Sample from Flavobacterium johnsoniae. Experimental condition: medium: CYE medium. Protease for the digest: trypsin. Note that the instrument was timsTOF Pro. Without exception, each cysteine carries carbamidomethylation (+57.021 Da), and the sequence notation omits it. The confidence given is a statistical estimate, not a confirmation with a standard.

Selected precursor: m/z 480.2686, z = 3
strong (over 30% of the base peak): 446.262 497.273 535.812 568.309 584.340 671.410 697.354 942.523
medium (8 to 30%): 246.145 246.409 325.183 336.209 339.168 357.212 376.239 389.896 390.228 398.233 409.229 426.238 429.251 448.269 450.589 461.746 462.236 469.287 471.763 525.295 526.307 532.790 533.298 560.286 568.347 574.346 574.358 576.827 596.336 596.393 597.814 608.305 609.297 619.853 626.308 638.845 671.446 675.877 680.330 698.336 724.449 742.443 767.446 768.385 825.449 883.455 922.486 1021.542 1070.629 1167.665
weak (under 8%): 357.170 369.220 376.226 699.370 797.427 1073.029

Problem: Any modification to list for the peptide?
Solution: The answer is no.

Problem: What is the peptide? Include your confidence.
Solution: AEAPKAEAPKAEVK - 0.99

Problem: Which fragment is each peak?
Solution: 336.209 -> y(6)(2+), 357.212 -> y(3)-H2O, 389.896 -> y(11)(3+), 390.228 -> y(11)(3+) M+1, 426.238 -> int EAPK, 446.262 -> y(4), 471.763 -> y(9)(2+), 497.273 -> b(5), 532.790 -> b(11)(2+), 535.812 -> y(10)(2+), 568.309 -> b(6), 574.358 -> y(5), 584.340 -> y(11)(2+), 619.853 -> y(12)(2+), 671.410 -> y(6), 675.877 -> y(13)-NH3(2+), 680.330 -> b(7)-NH3, 697.354 -> b(7), 724.449 -> y(7)-H2O, 742.443 -> y(7), 768.385 -> b(8), 942.523 -> y(9), 1070.629 -> y(10), 1167.665 -> y(11)